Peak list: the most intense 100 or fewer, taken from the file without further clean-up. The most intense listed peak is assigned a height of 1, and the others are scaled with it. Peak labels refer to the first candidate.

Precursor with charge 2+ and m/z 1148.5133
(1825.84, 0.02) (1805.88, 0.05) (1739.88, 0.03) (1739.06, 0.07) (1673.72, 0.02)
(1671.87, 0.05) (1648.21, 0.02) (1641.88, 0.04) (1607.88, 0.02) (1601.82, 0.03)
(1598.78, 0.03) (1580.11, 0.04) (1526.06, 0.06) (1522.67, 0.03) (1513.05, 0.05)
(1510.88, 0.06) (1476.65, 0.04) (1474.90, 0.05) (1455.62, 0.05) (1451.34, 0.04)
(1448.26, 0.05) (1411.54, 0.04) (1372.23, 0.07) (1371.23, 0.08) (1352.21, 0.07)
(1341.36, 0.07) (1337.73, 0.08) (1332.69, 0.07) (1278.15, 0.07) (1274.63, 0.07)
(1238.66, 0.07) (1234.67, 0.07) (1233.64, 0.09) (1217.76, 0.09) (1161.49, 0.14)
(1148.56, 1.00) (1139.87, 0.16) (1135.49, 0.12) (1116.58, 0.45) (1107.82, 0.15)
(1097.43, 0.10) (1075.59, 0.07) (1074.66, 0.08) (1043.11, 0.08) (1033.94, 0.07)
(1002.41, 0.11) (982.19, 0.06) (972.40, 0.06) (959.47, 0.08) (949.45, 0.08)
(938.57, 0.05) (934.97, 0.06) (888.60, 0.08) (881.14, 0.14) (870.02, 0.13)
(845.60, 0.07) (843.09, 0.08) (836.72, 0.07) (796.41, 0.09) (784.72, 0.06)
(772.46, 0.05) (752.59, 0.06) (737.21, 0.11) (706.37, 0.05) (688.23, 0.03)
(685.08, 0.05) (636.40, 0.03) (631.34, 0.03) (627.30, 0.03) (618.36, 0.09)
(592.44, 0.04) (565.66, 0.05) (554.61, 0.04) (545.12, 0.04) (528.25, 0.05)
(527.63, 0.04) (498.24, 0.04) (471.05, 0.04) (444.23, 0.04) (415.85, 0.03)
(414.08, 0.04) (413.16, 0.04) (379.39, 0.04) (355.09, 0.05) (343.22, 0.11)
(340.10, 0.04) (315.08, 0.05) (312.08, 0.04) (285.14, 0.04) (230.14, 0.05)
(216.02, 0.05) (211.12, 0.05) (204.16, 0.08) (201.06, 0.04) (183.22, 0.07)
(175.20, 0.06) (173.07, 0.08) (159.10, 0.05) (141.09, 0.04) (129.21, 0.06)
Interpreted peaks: y1 (175.20), b2 (230.14), b3 (343.22), y6 (592.44), a6 (627.30), y13^2+ (706.37), y8 (796.41), y16^2+ (870.02), y9 (959.47), y19^2+ (1033.94), b10 (1135.49), precursor-H2O^2+ (1139.87), y11 (1161.49), y12 (1274.63), b12 (1337.73), y13 (1411.54), y14-H2O (1522.67), y15 (1641.88), y17 (1825.84)
Best candidate: NDLQSPTEHISDYGFGGVM[+15.9949]GR [99%]
Precursor mass error: -4.6 ppm
Matched intensity: 19%
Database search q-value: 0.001
Taxon: Mus musculus

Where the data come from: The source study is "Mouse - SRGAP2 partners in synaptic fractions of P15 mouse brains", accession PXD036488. Species of origin: Mus musculus. Sample conditions: strain: Swiss; material: brain synaptic membrane fraction; time: postnatal day 15; extract: co-immunoprecipitation, on-bead tryptic digest. The proteins underwent trypsin digestion. Instrument = Orbitrap Fusion; fragmentation = HCD. Fragment m/z values are accurate only to about 0.5.